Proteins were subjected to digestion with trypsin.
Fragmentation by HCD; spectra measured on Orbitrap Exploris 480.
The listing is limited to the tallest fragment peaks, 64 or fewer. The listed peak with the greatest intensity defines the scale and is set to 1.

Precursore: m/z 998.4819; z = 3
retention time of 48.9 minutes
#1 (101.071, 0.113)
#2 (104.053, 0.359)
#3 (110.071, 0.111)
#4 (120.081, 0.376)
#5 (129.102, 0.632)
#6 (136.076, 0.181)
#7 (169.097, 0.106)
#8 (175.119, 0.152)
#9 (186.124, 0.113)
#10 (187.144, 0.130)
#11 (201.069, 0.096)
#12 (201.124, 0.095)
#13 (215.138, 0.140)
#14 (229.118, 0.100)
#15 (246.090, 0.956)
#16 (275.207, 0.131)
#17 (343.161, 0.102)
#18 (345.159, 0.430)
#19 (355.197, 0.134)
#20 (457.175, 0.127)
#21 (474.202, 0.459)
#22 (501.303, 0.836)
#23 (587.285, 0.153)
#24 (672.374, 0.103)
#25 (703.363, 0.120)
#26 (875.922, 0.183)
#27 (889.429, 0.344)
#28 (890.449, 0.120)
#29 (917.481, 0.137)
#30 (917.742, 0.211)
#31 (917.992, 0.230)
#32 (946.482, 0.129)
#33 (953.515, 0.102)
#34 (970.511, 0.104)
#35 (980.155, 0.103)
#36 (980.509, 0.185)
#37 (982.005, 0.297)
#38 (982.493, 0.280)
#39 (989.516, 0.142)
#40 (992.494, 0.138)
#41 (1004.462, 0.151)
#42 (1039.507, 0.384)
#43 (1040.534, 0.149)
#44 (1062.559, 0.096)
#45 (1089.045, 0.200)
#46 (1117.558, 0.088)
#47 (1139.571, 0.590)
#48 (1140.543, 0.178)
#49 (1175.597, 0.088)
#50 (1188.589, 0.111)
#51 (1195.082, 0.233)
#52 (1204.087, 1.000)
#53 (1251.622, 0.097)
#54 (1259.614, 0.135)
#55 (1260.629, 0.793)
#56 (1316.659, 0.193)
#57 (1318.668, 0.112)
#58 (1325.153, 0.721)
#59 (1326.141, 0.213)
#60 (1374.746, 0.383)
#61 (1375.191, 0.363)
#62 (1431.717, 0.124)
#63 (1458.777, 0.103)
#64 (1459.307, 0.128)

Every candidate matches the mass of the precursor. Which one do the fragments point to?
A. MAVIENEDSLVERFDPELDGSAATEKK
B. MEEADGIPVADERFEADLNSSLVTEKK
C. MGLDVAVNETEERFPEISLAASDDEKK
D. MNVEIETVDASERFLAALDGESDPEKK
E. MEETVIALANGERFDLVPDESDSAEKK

Answer: D

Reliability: 99%
Ions assigned: imm(M) at 104.05, imm(F) at 120.08, y1-H2O at 129.10, internal TV at 201.12, internal VE at 229.12, b2 at 246.09, y2 at 275.21, internal NVE at 343.16, b3 at 345.16, internal PEK at 355.20, b4-NH3 at 457.18, b4 at 474.20, y4 at 501.30, b5 at 587.29, y6 at 703.36, y8 at 889.43, y17^2+ at 946.48, y18^2+ at 982.01, p-H2O^3+ at 992.49, y9 at 1004.46, y19^2+ at 1039.51, y20^2+ at 1089.05, y10 at 1117.56, y21^2+ at 1139.57, y11 at 1188.59, y22-H2O^2+ at 1195.08, y22^2+ at 1204.09, y23-H2O^2+ at 1251.62, y12 at 1259.61, y23^2+ at 1260.63, y24-NH3^2+ at 1316.66, y24^2+ at 1325.15, y26^2+ at 1431.72